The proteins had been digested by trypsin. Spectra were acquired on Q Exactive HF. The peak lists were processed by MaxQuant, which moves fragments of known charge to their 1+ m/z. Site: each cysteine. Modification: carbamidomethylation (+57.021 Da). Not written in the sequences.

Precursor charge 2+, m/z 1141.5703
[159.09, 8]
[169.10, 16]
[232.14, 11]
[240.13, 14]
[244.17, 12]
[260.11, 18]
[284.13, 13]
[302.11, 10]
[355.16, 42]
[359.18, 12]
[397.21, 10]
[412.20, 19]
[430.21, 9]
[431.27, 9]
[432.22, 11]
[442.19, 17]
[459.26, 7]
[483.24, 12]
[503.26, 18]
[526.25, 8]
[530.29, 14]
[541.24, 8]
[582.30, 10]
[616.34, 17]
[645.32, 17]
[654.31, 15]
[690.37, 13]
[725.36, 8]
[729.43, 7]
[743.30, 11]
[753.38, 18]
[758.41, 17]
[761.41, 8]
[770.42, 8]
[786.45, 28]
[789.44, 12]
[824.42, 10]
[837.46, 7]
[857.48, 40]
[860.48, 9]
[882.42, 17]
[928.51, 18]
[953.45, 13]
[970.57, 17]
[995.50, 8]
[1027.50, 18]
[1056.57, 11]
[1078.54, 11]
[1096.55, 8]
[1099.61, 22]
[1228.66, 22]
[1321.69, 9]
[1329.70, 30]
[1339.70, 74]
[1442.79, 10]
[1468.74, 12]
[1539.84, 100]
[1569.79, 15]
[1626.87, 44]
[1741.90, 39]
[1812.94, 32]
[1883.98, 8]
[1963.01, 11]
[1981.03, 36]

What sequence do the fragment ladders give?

Precursor m/z = 1141.5703, charge = 2+, neutral mass = 2281.126 Da.

The y ions, taken from the C-terminus, build up from water plus a proton (19.018):
y2 232.14: +213.12 = tentatively G + R, or N + V, order unknown
y4 432.22: +200.08 = tentatively A + E, order unknown
y5 503.26: +71.04 = A
y6 616.34: +113.08 = L/I
y7 729.43: +113.09 = L/I
y8 786.45: +57.02 = G
y9 857.48: +71.03 = A
y10 970.57: +113.09 = L/I
y11 1099.61: +129.04 = E
y12 1228.66: +129.05 = E
y13 1329.70: +101.04 = T
y14 1442.79: +113.09 = L/I
y15 1539.84: +97.05 = P
y16 1626.87: +87.03 = S
y17 1741.90: +115.03 = D
y18 1812.94: +71.04 = A
y19 1883.98: +71.04 = A
y20 1981.03: +97.05 = P
Last y ion to MH+: 301.10 = tentatively D + W, order unknown

b ions read from the N-terminal end; the starting point is a proton (1.007):
b2 302.11: +301.10 = tentatively D + W, order unknown
b 541.24: +239.13 = a stretch of undetermined residues
b 743.30: +202.06 = tentatively A + M, or D + S, order unknown

That gives [301.10 Da]PAADSPLTEELAGLLA[200.08 Da][213.12 Da]; these steps do not settle the rest. L = Leu or Ile.

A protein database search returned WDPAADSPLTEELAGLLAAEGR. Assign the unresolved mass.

WD accounts for the 301.10 gap (calc. 301.106).
AE accounts for the 200.08 gap (calc. 200.080).
GR accounts for the 213.12 gap (calc. 213.123).
The whole peptide comes to 2281.123 Da, against 2281.126 measured.

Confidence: confident
Fragment ions:
1539.84 → y15
1626.87 → y16
355.16 → internal DPAA
857.48 → y9
1741.90 → y17
1981.03 → y20
1812.94 → y18
1329.70 → y13
786.45 → y8
1228.66 → y12
1099.61 → y11
503.26 → y5
970.57 → y10
442.19 → internal PAADS
616.34 → y6
169.10 → internal PA
240.13 → internal PAA
284.13 → internal DPA
232.14 → y2
743.30 → b7
1963.01 → y20-H2O
432.22 → y4
1442.79 → y14
302.11 → b2
761.41 → y15-H2O(2+)
159.09 → imm(W)
541.24 → b5
1883.98 → y19
770.42 → y15(2+)
729.43 → y7